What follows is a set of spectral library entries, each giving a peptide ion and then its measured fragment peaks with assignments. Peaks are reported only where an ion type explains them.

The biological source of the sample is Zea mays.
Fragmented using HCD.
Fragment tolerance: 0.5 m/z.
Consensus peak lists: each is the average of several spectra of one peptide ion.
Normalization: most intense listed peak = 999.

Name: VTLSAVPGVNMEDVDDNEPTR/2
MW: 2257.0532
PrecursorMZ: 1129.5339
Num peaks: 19
201.2 81 b2
373.3 171 y3
383.3 89 b4-18
444.3 98 a5
454.2 291 b5-18
472.3 248 b5
553.3 139 b6-18
571.4 92 b6
616.4 181 y5
731.3 197 y6
844.5 493 y15^2
846.4 94 y7
945.5 174 y8
1060.4 87 y9
1189.6 110 y10
1434.6 146 y12
1670.7 81 y15-17
1687.8 999 y15
1688.8 459 y15 iso1
Reliability: 99%

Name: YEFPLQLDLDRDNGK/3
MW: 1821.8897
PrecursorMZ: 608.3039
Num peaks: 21
136.0 999 immonium Y
147.1 90 y1
217.1 109 y4^2
265.1 752 a2
293.1 585 b2
318.3 86 y3
462.2 127 y12^3
587.5 183 y10^2
589.4 135 y5
643.9 161 y11^2
692.6 836 y12^2
766.0 359 y13^2
817.5 219 y7
932.5 266 y8
933.6 109 y8 iso1
1045.6 374 y9
1046.6 165 y9 iso1
1156.6 138 y10-17
1173.6 223 y10
1174.7 90 y10 iso1
1286.7 113 y11
Reliability: 99%